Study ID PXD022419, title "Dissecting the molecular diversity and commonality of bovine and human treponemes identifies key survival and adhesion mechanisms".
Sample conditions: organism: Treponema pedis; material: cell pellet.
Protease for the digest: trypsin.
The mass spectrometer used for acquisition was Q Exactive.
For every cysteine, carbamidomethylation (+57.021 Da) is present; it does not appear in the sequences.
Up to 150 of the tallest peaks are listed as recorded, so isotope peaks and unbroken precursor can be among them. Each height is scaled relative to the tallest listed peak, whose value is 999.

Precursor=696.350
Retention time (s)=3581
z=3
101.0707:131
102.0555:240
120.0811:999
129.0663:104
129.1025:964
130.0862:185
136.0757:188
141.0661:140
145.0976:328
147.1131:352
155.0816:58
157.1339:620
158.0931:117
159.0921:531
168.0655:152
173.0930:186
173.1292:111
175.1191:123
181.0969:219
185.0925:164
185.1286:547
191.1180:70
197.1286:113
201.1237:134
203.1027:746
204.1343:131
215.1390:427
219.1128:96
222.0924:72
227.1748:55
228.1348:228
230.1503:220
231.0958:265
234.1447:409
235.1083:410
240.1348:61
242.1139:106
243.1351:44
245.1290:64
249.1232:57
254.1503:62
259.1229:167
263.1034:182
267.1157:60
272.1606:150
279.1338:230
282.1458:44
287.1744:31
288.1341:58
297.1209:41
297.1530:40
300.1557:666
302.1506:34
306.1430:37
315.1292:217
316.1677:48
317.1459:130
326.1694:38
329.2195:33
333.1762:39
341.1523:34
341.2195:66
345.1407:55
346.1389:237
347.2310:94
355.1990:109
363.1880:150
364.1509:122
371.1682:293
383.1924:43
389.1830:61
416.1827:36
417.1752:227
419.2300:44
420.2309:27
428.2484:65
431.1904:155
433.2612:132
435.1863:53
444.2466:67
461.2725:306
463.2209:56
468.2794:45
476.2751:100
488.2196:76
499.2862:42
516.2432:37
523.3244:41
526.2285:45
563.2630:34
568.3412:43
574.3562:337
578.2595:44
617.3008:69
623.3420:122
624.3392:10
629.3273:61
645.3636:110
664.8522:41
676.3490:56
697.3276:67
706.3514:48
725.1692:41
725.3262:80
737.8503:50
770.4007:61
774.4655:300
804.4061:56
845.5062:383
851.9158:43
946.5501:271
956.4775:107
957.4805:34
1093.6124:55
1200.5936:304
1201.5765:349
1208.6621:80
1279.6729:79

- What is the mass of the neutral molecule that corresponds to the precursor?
  A neutral mass of 2086.028 Da follows from (m/z − 1.00728) × 3.

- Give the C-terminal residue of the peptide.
  Lysine, written K.

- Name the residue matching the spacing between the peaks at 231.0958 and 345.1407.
  The residue mass of asparagine (N) is 114.0429, which matches the gap of 114.0449.

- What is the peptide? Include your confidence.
    TENAEITKPFADFFLSEK | 0.98

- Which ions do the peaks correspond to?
  immonium F at 120.0811, y1-H2O at 129.1025, a2 at 203.1027, y1 at 147.1131, y10 at 1200.5936, b2 at 231.0958, immonium E at 102.0555, int ENA at 315.1292, y3-H2O 2+ at 173.0930, y1-NH3 at 130.0862, int PFAD at 431.1904, y3 at 363.1880, a3 at 317.1459, y5 at 623.3420, y8 at 956.4775, y4 at 476.2751, int PFADFF at 725.3262, y6 at 770.4007, b3 at 345.1407, int PFA at 316.1677, int PFADF at 578.2595, y11 2+ at 664.8522, int ENA-H2O at 297.1209, b4 at 416.1827, y8 iso1 at 957.4805
Likely interfering peptide: IADFTASILNISK, charge 2, m/z 696.89; its peaks: b2 at 185.1286, y2 at 234.1447, b3 at 300.1557, y3 at 347.2310, y4 at 461.2725, y5 at 574.3562, y8 at 845.5062, y11 at 1208.6621